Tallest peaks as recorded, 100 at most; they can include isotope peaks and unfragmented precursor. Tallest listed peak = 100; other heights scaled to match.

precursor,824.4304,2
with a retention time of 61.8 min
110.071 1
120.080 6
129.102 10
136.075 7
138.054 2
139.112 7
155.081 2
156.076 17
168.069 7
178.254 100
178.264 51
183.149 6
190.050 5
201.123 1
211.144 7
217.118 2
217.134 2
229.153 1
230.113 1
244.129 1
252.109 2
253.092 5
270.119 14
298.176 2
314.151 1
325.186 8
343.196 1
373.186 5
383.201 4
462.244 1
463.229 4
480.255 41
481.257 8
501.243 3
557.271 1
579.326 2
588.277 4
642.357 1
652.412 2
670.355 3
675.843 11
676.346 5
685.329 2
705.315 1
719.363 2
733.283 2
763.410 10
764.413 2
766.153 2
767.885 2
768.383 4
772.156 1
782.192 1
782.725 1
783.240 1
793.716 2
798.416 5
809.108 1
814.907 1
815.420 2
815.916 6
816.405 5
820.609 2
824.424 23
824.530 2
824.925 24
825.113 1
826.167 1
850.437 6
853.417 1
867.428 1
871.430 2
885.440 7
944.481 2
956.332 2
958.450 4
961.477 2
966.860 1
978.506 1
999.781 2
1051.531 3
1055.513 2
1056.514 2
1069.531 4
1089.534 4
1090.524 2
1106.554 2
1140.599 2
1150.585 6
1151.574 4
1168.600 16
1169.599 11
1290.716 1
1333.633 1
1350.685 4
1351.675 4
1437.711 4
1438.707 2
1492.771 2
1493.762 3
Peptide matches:
* LPSPFQQSPSVPLNH, 99%
Modifications: none; Formula: C75H114N20O22; Calculated mass: 1646.8417 Da; Intensity explained: 54%; Bond coverage: 12 of 14; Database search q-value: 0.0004; From protein: Neurogenic locus notch homolog protein 1 (NOTCH1, P46531); Location: 2219-2233; Taxon: Homo sapiens; Neutral mass: 1646.846 Da
Explained peaks:
mz,ion
480.255,y4
824.925,parent 2+ 13C
824.424,parent 2+
156.076,y1
1168.600,b11
270.119,y2
675.843,y12 2+
1169.599,b11 13C
763.410,y7
325.186,internal PLN
481.257,y4 13C
211.144,b2
885.440,b8
183.149,a2
1150.585,b11-H2O
120.080,immonium F
815.916,parent-NH3 2+
850.437,y8
253.092,y2-NH3
373.186,internal PFQ
676.346,y12 2+ 13C
798.416,b7
1350.685,y12
1069.531,b10
1151.574,b11-NH3
588.277,internal PFQQS
463.229,y4-NH3
1089.534,y10-NH3
1437.711,y13
383.201,y3
501.243,internal PFQQ
670.355,b6
1438.707,y13 13C
815.420,parent-H2O 2+
298.176,b3
961.477,y9-NH3
685.329,internal PSPFQQ
767.885,y14 2+
579.326,y5
1106.554,y10
252.109,y2-H2O
719.363,y13 2+
1492.771,b14
1140.599,a11
764.413,y7 13C
978.506,y9
867.428,b8-H2O
557.271,internal PSPFQ
462.244,y4-H2O
110.071,immonium H
642.357,a6

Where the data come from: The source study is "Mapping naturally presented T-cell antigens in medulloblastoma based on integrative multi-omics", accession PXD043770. Biological source: Homo sapiens. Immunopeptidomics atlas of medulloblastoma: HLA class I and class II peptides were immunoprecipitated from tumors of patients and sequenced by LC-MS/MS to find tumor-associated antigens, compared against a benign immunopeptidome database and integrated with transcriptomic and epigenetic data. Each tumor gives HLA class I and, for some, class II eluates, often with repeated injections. Sample details: material: brain tumor tissue; clinical group: medulloblastoma; extract: HLA class II immunoprecipitation (Tü39 and L243). No protease step here; the peptides were measured undigested. How were the spectra acquired? On Orbitrap Fusion Lumos, using HCD.